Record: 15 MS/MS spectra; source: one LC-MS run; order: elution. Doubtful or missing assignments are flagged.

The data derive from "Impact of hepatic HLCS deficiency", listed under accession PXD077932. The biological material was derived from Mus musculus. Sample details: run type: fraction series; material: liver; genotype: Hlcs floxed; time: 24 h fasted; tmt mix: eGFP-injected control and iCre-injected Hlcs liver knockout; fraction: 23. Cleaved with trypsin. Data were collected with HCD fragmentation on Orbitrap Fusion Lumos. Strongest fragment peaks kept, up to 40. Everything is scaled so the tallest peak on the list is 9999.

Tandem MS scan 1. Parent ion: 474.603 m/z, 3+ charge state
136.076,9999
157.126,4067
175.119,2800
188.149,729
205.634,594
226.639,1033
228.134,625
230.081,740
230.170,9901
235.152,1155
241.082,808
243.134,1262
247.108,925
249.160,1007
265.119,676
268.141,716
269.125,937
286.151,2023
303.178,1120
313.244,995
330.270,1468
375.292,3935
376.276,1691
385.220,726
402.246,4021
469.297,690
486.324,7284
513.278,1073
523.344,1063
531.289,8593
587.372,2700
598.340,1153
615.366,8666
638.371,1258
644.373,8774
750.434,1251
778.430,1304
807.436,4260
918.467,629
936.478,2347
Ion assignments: 175.119 -> y1 | 303.178 -> y2 | 402.246 -> y3 | 531.289 -> y4 | 644.373 -> y5 | 807.436 -> y6 | 936.478 -> y7 | 486.324 -> b2 | 615.366 -> b3 | 778.430 -> b4 | 286.151 -> y2-NH3 | 385.220 -> y3-NH3 | 513.278 -> y4-H2O | 918.467 -> y7-H2O | 469.297 -> b2-NH3 | 235.152 -> b2-NH3^2 | 598.340 -> b3-NH3 | 330.270 -> a1 | 587.372 -> a3 | 750.434 -> a4 | 228.134 -> int(VQ) | 243.134 -> int(LE) | 136.076 -> immonium Y | 230.170 -> cleaved tag
Match: K[TMT6plex]QEYLEVQR
Probability correct: 95%
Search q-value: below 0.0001; Protein's organism: Mus musculus; Order not shown by the fragments: K1-Q2

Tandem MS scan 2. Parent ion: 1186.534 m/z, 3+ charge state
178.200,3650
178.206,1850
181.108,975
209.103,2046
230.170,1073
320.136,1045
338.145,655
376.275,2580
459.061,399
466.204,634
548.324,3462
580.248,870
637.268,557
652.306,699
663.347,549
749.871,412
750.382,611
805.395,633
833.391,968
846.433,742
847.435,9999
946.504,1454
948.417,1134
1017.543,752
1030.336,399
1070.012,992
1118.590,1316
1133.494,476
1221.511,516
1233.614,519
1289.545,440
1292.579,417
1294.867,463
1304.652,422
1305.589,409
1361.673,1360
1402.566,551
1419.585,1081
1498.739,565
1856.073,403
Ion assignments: 376.275 -> y1 | 548.324 -> y3 | 663.347 -> y4 | 750.382 -> y5 | 847.435 -> y6 | 946.504 -> y7 | 1017.543 -> y8 | 1118.590 -> y9 | 1233.614 -> y10 | 1304.652 -> y11 | 1361.673 -> y12 | 1498.739 -> y13 | 749.871 -> y13^2 | 1070.012 -> y20^2 | 1305.589 -> y25^2 | 209.103 -> b2 | 338.145 -> b3 | 466.204 -> b4 | 580.248 -> b5 | 637.268 -> b6 | 833.391 -> b8 | 948.417 -> b9 | 1133.494 -> b11 | 1419.585 -> b14 | 320.136 -> b3-H2O | 1402.566 -> b14-NH3 | 181.108 -> a2 | 805.395 -> a8 | 230.170 -> cleaved tag
Match: HAEQNGPVDGQGDNPGSQAAEHGADTAVPSDGDK[TMT6plex]
Probability correct: 99%
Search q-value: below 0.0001; Protein's organism: Mus musculus; Order not shown by the fragments: H1-A2, P7-V8, G10-Q11, G12-N14, P15-E21, G32-D33

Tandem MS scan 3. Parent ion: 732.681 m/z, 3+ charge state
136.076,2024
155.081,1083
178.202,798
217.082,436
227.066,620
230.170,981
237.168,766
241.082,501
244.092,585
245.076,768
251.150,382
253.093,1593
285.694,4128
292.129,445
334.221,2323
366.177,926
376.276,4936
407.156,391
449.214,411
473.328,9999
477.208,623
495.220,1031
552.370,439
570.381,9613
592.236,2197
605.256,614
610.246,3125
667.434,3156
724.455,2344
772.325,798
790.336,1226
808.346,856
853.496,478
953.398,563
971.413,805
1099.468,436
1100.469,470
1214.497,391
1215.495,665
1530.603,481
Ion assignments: 376.276 -> y1 | 473.328 -> y2 | 237.168 -> y2^2 | 570.381 -> y3 | 285.694 -> y3^2 | 667.434 -> y4 | 334.221 -> y4^2 | 724.455 -> y5 | 853.496 -> y6 | 245.076 -> b2 | 495.220 -> b4 | 610.246 -> b5 | 808.346 -> b7 | 971.413 -> b8 | 1099.468 -> b9 | 1214.497 -> b10 | 552.370 -> y3-H2O | 227.066 -> b2-H2O | 477.208 -> b4-H2O | 592.236 -> b5-H2O | 790.336 -> b7-H2O | 953.398 -> b8-H2O | 217.082 -> a2 | 155.081 -> int(GP) | 244.092 -> int(QD) | 251.150 -> int(IH) | 253.093 -> int(HD) | 292.129 -> int(YQ) | 366.177 -> int(DIH) | 407.156 -> int(YQD) | 605.256 -> int(PTYQD) | 136.076 -> immonium Y | 230.170 -> cleaved tag | 1100.469 -> b9 M+1
Match: EDIHDPTYQDEEGPPPK[TMT6plex]
Probability correct: 99%
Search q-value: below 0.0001; Protein's organism: Mus musculus; Order not shown by the fragments: E1-D2, I3-H4, P6-T7

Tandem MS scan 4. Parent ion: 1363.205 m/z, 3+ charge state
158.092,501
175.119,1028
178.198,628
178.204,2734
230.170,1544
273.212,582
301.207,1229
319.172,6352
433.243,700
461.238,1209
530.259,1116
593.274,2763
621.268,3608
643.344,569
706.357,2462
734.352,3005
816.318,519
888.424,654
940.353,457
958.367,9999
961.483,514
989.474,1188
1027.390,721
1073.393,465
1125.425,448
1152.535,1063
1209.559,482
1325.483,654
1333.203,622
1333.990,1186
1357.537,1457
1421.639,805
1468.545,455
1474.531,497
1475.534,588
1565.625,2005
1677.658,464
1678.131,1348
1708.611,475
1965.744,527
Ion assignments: 175.119 -> y1 | 319.172 -> y3 | 958.367 -> y9 | 1073.393 -> y10 | 1474.531 -> y14 | 301.207 -> b1 | 461.238 -> b2 | 621.268 -> b3 | 734.352 -> b4 | 888.424 -> b6 | 989.474 -> b7 | 1152.535 -> b8 | 1209.559 -> b9 | 1421.639 -> b11 | 158.092 -> y1-NH3 | 940.353 -> y9-H2O | 273.212 -> a1 | 433.243 -> a2 | 593.274 -> a3 | 706.357 -> a4 | 961.483 -> a7 | 230.170 -> cleaved tag | 1475.534 -> y14 M+1
Match: [TMT6plex]-AC[Carbamidomethyl]C[Carbamidomethyl]LPGTYGPDC[Carbamidomethyl]QEC[Carbamidomethyl]QGGSERPC[Carbamidomethyl]SGN[Deamidated]GYC[Carbamidomethyl]SGDGSR picked at isotope +1
Probability correct: 90%
Protein's organism: Mus musculus; Order not shown by the fragments: P5-G6, P10-D11, C12-R21, P22-G25, G27-D32, G33-S34

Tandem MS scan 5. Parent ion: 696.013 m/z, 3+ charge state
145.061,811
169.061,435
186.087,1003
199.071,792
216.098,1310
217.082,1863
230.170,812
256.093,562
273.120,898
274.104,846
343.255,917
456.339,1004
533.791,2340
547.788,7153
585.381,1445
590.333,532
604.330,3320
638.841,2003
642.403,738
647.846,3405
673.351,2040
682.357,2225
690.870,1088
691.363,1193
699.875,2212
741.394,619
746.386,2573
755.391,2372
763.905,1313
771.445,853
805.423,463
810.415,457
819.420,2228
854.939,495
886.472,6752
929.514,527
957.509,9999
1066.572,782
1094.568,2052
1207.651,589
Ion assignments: 343.255 -> b1 | 456.339 -> b2 | 585.381 -> b3 | 642.403 -> b4 | 771.445 -> b5 | 886.472 -> b6 | 957.509 -> b7 | 1094.568 -> b8 | 547.788 -> b8^2 | 1207.651 -> b9 | 604.330 -> b9^2 | 647.846 -> b10^2 | 691.363 -> b11^2 | 755.391 -> b12^2 | 819.420 -> b13^2 | 854.939 -> b14^2 | 216.098 -> y2-H2O | 217.082 -> y2-NH3 | 273.120 -> y3-H2O | 274.104 -> y3-NH3 | 638.841 -> b10-H2O^2 | 682.357 -> b11-H2O^2 | 746.386 -> b12-H2O^2 | 810.415 -> b13-H2O^2 | 929.514 -> a7 | 1066.572 -> a8 | 145.061 -> int(SG) | 186.087 -> int(GQ) | 230.170 -> cleaved tag
Match: [TMT6plex]-LLEGEDAHLSSQQASGQS
Probability correct: 99%
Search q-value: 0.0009; Protein's organism: Homo sapiens; Order not shown by the fragments: S15-S18

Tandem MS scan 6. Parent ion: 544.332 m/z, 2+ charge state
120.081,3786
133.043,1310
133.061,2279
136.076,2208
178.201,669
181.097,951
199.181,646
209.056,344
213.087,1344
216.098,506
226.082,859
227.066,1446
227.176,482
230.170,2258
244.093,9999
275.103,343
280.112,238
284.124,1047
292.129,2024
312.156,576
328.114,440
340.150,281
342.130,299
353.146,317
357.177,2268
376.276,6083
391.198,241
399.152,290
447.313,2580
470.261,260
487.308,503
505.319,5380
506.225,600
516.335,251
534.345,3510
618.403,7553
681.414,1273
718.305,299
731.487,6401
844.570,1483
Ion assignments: 376.276 -> y1 | 505.319 -> y2 | 618.403 -> y3 | 731.487 -> y4 | 844.570 -> y5 | 244.093 -> b2 | 357.177 -> b3 | 470.261 -> b4 | 487.308 -> y2-H2O | 226.082 -> b2-H2O | 227.066 -> b2-NH3 | 340.150 -> b3-NH3 | 216.098 -> a2 | 199.181 -> int(LL-CO) | 227.176 -> int(LL) | 230.170 -> cleaved tag
Match: DQLLLEK[TMT6plex]
Probability correct: 80%
Alternatives: DQILLEK[TMT6plex] (20%)
These differ only by I and L, which have the same mass.

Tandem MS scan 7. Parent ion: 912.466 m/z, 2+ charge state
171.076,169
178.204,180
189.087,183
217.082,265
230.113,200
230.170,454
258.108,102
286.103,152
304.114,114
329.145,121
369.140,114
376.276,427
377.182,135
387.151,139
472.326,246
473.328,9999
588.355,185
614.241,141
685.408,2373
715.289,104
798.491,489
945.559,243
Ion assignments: 376.276 -> y1 | 473.328 -> y2 | 588.355 -> y3 | 685.408 -> y4 | 798.491 -> y5 | 945.559 -> y6 | 217.082 -> b2 | 304.114 -> b3 | 286.103 -> b3-H2O | 387.151 -> b4-H2O | 189.087 -> a2 | 230.113 -> int(TQ) | 377.182 -> int(TQF) | 230.170 -> cleaved tag
Match: SESTSGTTQFIPDPK[TMT6plex]
Probability correct: 99%
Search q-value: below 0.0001; Protein's organism: Mus musculus; Order not shown by the fragments: S1-E2, T4-Q9

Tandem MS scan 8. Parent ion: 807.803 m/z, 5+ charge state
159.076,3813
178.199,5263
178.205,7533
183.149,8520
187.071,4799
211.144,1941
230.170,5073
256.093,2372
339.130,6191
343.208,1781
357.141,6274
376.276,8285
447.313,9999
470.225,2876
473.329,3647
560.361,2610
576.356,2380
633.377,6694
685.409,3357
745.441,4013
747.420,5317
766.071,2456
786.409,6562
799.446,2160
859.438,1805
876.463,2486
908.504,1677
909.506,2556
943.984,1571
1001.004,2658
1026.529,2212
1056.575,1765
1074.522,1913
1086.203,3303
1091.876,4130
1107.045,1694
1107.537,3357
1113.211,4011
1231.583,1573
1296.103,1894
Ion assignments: 376.276 -> y1 | 447.313 -> y2 | 576.356 -> y3 | 633.377 -> y4 | 747.420 -> y5 | 876.463 -> y6 | 1113.211 -> y23^3 | 187.071 -> b2 | 859.438 -> y6-NH3 | 256.093 -> b3-H2O | 357.141 -> b4-H2O | 470.225 -> b5-H2O | 159.076 -> a2 | 183.149 -> int(IP-CO) | 211.144 -> int(IP) | 685.409 -> int(PETK[TMT6plex]) | 230.170 -> cleaved tag
Match: DASTIPIPETK[TMT6plex]PEDVK[TMT6plex]DEC[Carbamidomethyl]NM[Oxidation]ENAENGEAK[TMT6plex]
Probability correct: 80%

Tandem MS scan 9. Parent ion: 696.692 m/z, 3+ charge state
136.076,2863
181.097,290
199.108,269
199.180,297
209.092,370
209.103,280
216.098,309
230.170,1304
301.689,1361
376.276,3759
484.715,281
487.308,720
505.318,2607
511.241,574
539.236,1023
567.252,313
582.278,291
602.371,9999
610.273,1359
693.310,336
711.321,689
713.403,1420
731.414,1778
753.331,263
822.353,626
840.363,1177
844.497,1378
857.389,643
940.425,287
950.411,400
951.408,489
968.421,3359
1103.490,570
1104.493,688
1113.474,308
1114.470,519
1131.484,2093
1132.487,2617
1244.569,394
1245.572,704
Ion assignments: 376.276 -> y1 | 505.318 -> y2 | 602.371 -> y3 | 301.689 -> y3^2 | 731.414 -> y4 | 844.497 -> y5 | 216.098 -> b2 | 539.236 -> b4 | 610.273 -> b5 | 711.321 -> b6 | 840.363 -> b7 | 968.421 -> b8 | 484.715 -> b8^2 | 1131.484 -> b9 | 1244.569 -> b10 | 487.308 -> y2-H2O | 713.403 -> y4-H2O | 693.310 -> b6-H2O | 822.353 -> b7-H2O | 950.411 -> b8-H2O | 1113.474 -> b9-H2O | 511.241 -> a4 | 582.278 -> a5 | 940.425 -> a8 | 1103.490 -> a9 | 209.103 -> int(HA) | 136.076 -> immonium Y | 230.170 -> cleaved tag | 1104.493 -> a9 M+1 | 1132.487 -> b9 M+1
Match: TNWHATEQYIIEPEK[TMT6plex]
Probability correct: 99%
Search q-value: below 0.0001; Protein's organism: Mus musculus; Order not shown by the fragments: T1-N2, W3-H4

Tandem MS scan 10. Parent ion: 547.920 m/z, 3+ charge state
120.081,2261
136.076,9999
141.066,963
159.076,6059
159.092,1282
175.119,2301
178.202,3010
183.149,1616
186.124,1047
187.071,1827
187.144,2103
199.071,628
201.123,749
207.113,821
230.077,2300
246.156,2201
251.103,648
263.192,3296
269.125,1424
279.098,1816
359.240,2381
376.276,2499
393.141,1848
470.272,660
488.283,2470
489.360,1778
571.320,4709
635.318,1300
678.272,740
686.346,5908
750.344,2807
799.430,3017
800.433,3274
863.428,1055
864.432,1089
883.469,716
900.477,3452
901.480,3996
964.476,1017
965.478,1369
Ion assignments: 175.119 -> y1 | 246.156 -> y2 | 359.240 -> y3 | 488.283 -> y4 | 635.318 -> y5 | 750.344 -> y6 | 863.428 -> y7 | 964.476 -> y8 | 187.071 -> b2 | 678.272 -> b6 | 470.272 -> y4-H2O | 571.320 -> y5-CH4SO | 686.346 -> y6-CH4SO | 799.430 -> y7-CH4SO | 900.477 -> y8-CH4SO | 159.076 -> a2 | 393.141 -> int(YDN) | 136.076 -> immonium Y | 864.432 -> y7 M+1
Match: DAYDNVTLDM[Oxidation]ELAR
Probability correct: 99%
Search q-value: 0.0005; Protein's organism: Mus musculus; Order not shown by the fragments: D1-A2, Y3-V6

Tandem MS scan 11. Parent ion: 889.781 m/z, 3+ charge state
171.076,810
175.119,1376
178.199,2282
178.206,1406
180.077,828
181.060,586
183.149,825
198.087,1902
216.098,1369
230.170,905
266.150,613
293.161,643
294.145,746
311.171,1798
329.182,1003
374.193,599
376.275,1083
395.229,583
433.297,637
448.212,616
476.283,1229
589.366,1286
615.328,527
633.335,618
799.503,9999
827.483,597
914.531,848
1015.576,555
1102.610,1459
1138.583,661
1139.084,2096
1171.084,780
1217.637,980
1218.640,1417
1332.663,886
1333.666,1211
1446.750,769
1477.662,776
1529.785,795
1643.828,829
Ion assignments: 175.119 -> y1 | 476.283 -> y4 | 589.366 -> y5 | 799.503 -> y7 | 914.531 -> y8 | 1015.576 -> y9 | 1102.610 -> y10 | 1217.637 -> y11 | 1332.663 -> y12 | 216.098 -> b2 | 329.182 -> b3 | 198.087 -> b2-H2O | 311.171 -> b3-H2O | 395.229 -> int(SLPP) | 633.335 -> int(PPVTTH) | 1218.640 -> y11 M+1 | 1333.666 -> y12 M+1
Match: QSLPPVTTHNM[Oxidation]IDDSTDPILSTIR
Probability correct: 85%
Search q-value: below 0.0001; Protein's organism: Mus musculus; Order not shown by the fragments: Q1-S2, P4-I12, P18-I19, S21-I23

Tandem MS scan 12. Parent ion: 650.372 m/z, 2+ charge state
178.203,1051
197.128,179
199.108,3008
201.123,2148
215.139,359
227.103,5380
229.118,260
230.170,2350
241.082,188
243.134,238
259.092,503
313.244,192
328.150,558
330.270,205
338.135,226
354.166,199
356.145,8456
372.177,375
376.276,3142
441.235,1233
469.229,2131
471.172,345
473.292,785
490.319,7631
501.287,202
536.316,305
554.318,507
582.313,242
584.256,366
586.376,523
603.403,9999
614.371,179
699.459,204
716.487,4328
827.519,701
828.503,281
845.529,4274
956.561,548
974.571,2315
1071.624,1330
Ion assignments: 376.276 -> y1 | 490.319 -> y2 | 603.403 -> y3 | 716.487 -> y4 | 845.529 -> y5 | 974.571 -> y6 | 1071.624 -> y7 | 536.316 -> y7^2 | 229.118 -> b2 | 584.256 -> b5 | 473.292 -> y2-NH3 | 586.376 -> y3-NH3 | 699.459 -> y4-NH3 | 827.519 -> y5-H2O | 828.503 -> y5-NH3 | 956.561 -> y6-H2O | 201.123 -> a2 | 199.108 -> int(PE-CO) | 215.139 -> int(EI-CO) | 227.103 -> int(PE) | 241.082 -> int(EE-H2O) | 243.134 -> int(EI) | 259.092 -> int(EE) | 338.135 -> int(PEE-H2O) | 354.166 -> int(EEI-H2O) | 356.145 -> int(PEE) | 372.177 -> int(EEI) | 469.229 -> int(IPEE) | 582.313 -> int(PEEIL) | 230.170 -> cleaved tag
Match: DIPEEILNK[TMT6plex]
Probability correct: 99%
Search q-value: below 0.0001; Protein's organism: Mus musculus; Order not shown by the fragments: D1-I2

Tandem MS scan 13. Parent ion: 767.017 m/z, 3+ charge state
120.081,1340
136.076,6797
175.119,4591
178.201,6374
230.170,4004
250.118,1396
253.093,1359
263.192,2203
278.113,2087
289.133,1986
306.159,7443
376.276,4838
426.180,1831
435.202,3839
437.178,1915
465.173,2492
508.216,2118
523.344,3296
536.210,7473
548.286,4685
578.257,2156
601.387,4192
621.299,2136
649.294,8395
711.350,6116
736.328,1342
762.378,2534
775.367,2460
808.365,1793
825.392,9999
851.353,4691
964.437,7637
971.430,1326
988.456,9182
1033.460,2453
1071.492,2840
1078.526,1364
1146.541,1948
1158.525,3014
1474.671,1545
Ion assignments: 175.119 -> y1 | 306.159 -> y2 | 435.202 -> y3 | 548.286 -> y4 | 711.350 -> y5 | 825.392 -> y6 | 988.456 -> y7 | 578.257 -> b5 | 649.294 -> b6 | 762.378 -> b7 | 964.437 -> b9 | 289.133 -> y2-NH3 | 808.365 -> y6-NH3 | 971.430 -> y7-NH3 | 1071.492 -> y8-CH4SO | 1158.525 -> y9-CH4SO | 1146.541 -> b11-H2O | 621.299 -> a6 | 250.118 -> int(YN-CO) | 253.093 -> int(DH) | 278.113 -> int(YN) | 465.173 -> int(PDDH) | 536.210 -> int(PDDHA) | 136.076 -> immonium Y
Match: IPDDHAISDLSM[Oxidation]YNYIEMR
Probability correct: 99%
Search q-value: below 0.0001; Protein's organism: Mus musculus; Order not shown by the fragments: I1-H5, S8-D9, L10-M12

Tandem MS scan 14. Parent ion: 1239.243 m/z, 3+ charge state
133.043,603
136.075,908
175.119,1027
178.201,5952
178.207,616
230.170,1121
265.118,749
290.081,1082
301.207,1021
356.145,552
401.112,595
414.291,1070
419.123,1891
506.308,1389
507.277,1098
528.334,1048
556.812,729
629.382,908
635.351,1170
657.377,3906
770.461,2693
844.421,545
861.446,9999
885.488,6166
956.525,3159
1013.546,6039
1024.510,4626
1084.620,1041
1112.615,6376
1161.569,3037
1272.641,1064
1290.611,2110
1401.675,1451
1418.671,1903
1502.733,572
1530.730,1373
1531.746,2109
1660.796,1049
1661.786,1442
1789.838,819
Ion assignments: 175.119 -> y1 | 506.308 -> y4 | 635.351 -> y5 | 861.446 -> y7 | 1024.510 -> y8 | 1161.569 -> y9 | 1290.611 -> y10 | 1418.671 -> y11 | 1531.746 -> y12 | 1660.796 -> y13 | 1789.838 -> y14 | 301.207 -> b1 | 414.291 -> b2 | 528.334 -> b3 | 657.377 -> b4 | 770.461 -> b5 | 885.488 -> b6 | 956.525 -> b7 | 1013.546 -> b8 | 1112.615 -> b9 | 1272.641 -> b10 | 1401.675 -> b11 | 1530.730 -> b12 | 844.421 -> y7-NH3 | 629.382 -> a4 | 1084.620 -> a9 | 1502.733 -> a12 | 265.118 -> int(TY) | 290.081 -> int(C[Carbamidomethyl]E) | 356.145 -> int(PEE) | 401.112 -> int(C[Carbamidomethyl]EE-H2O) | 419.123 -> int(C[Carbamidomethyl]EE) | 133.043 -> immonium C(cam) | 136.075 -> immonium Y | 230.170 -> cleaved tag | 1661.786 -> y13 M+1
Match: [TMT6plex]-ALNEIDAGVC[Carbamidomethyl]EEMTYEEIQEHYPEEFALR picked at isotope +1
Probability correct: 99%
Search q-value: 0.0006; Protein's organism: Mus musculus; Order not shown by the fragments: M13-Y15, P23-E24, F26-L28

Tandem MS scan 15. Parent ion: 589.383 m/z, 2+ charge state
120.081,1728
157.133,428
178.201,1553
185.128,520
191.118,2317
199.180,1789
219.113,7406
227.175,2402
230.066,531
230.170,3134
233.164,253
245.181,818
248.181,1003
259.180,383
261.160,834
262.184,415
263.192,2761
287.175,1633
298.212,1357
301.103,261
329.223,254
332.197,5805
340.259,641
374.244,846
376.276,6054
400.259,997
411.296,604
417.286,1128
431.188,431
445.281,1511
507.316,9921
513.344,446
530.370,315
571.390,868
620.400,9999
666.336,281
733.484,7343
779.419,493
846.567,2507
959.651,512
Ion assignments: 376.276 -> y1 | 507.316 -> y2 | 620.400 -> y3 | 733.484 -> y4 | 846.567 -> y5 | 959.651 -> y6 | 219.113 -> b2 | 332.197 -> b3 | 445.281 -> b4 | 191.118 -> a2 | 417.286 -> a4 | 157.133 -> int(AL-CO) | 185.128 -> int(AL) | 199.180 -> int(LL-CO) | 227.175 -> int(LL) | 298.212 -> int(ALL) | 340.259 -> int(LLL) | 411.296 -> int(ALLL) | 120.081 -> immonium F | 230.170 -> cleaved tag
Match: FALLLLMK[TMT6plex]
Probability correct: 99%
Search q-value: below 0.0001; Order not shown by the fragments: F1-A2